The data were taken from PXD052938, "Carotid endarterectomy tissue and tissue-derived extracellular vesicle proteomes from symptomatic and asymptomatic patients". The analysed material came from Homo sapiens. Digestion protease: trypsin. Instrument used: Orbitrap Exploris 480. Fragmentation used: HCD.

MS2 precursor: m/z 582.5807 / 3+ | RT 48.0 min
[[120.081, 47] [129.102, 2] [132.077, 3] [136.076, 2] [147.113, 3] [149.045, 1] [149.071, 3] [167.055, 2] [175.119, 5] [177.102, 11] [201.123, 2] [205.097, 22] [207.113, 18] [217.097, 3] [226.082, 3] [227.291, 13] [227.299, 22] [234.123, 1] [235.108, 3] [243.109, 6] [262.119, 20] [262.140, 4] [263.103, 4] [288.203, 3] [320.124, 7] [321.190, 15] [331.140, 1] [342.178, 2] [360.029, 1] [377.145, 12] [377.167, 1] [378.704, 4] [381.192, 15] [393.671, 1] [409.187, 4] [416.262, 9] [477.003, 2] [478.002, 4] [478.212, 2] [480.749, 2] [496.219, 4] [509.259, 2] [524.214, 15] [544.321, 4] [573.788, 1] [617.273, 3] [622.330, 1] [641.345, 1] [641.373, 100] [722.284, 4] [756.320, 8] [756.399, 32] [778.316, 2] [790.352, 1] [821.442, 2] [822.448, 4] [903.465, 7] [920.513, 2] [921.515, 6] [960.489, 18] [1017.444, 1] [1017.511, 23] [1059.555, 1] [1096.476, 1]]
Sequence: SFDYHQFVDETN(deam)DK
Reliability: 98%
Modified residues: deamidation on N12 | Calculated monoisotopic mass: 1744.7217 Da | Mass error: -0.8 ppm | Backbone bonds with an ion: 9 of 13 | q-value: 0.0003 | From protein: Apolipoprotein B-100 (APOB, P04114) | Position in protein: 2429-2442 | Species: Homo sapiens | Residues the ladder does not order: S1-F2, D3-Y4, F7-V8, D9-E10
Ion assignments:
147.113: y1
262.140: y2
377.167: y3
478.212: y4
722.284: y6
1096.476: y9
617.273: y10^2+
756.320: y12^2+
235.108: b2
778.316: b6
129.102: y1-18
217.097: b2-18
207.113: a2
120.081: F immonium
136.076: Y immonium